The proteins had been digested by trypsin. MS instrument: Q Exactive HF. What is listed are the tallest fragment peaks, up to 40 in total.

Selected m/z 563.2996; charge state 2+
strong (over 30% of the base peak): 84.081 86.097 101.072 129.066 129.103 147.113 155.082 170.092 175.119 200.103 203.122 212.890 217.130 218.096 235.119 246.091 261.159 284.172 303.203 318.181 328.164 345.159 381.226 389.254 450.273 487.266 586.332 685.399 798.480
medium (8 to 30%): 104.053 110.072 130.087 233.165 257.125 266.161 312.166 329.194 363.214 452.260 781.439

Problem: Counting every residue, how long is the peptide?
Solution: Length: 10 residues.

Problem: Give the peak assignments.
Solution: 147.113 y1 +K | 284.172 y2 +H | 381.226 y3 +P | 452.260 y4 +A | 781.439 y7 +MVV | 246.091 b2 +NM | 345.159 b3 +V | 129.103 y1-H2O | 130.087 y1-NH3 | 266.161 y2-H2O | 363.214 y3-H2O | 218.096 a2 | 84.081 immonium K-NH3 | 104.053 immonium M | 110.072 immonium H

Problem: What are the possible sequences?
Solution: NMVMVVAPHK [99%]
Probable second peptide in the scan: AGAQIVVGTPGR, charge 2, m/z 563.32; its peaks: 129.066 b2 | 175.119 y1 | 200.103 b3 | 328.164 b4 | 329.194 y3 | 487.266 y5 | 586.332 y6 | 685.399 y7 | 798.480 y8